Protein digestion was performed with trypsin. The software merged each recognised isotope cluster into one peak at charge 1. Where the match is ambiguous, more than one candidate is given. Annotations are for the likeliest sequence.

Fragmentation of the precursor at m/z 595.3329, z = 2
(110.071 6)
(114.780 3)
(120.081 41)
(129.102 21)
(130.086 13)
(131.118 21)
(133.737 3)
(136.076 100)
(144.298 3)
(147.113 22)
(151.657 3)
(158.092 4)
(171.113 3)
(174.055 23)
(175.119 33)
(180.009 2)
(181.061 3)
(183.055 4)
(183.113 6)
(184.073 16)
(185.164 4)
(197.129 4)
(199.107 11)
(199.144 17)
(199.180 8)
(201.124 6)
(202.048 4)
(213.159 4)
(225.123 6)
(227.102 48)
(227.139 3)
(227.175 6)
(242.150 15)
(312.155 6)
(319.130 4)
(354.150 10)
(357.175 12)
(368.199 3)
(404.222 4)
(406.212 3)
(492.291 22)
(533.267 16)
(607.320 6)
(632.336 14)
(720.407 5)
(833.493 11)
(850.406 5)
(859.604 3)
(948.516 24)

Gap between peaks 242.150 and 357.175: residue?
Between the peaks lies a gap of 115.025, matching aspartate (D), for which the residue mass is 115.027.

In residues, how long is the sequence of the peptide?
The peptide is 10 residues long.

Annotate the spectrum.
{"y1 +R": 175.119, "y4 +GFI": 492.291, "y5 +D": 607.320, "y6 +L": 720.407, "y7 +L": 833.493, "y8 +D": 948.516, "b2 +LQ": 242.150, "b3 +D": 357.175, "y1-NH3": 158.092, "b2-NH3": 225.123, "imm. F": 120.081}

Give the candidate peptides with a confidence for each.
LQDLLDGFIR
Confidence in the match: near certain, 99%